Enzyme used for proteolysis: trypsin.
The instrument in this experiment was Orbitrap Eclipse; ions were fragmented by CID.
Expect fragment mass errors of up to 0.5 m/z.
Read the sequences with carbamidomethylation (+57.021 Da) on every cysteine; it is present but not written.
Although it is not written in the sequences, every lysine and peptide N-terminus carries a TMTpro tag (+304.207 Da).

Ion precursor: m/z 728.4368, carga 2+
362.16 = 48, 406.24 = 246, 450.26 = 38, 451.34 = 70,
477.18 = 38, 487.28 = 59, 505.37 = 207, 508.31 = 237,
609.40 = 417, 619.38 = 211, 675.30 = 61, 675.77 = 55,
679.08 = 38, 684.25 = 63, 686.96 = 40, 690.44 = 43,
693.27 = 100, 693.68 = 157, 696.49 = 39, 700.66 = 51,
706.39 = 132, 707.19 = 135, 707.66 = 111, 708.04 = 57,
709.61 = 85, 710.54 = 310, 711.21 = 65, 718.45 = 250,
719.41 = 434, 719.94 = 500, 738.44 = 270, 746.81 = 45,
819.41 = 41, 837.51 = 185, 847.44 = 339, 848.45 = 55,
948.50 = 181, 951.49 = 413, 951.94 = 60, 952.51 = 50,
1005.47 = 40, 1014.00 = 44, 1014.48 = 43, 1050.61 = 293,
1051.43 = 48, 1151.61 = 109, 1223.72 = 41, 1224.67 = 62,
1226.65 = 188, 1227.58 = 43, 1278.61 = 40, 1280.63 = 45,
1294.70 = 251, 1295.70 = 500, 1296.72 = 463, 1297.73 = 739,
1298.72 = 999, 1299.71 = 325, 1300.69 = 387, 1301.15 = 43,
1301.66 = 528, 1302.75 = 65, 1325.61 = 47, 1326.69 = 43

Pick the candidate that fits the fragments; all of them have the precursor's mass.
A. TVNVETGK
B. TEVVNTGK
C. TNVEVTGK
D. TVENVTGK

A.

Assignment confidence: 99%
Fragment assignments: 406.24 -> b1, 451.34 -> y1, 487.28 -> b2-H2O, 505.37 -> b2, 508.31 -> y2, 609.40 -> y3, 619.38 -> b3, 690.44 -> a4, 718.45 -> b4, 719.41 -> p-H2O++, 738.44 -> y4, 837.51 -> y5, 847.44 -> b5, 848.45 -> b5 iso1, 948.50 -> b6, 951.49 -> y6, 1005.47 -> b7, 1050.61 -> y7, 1051.43 -> y7 iso1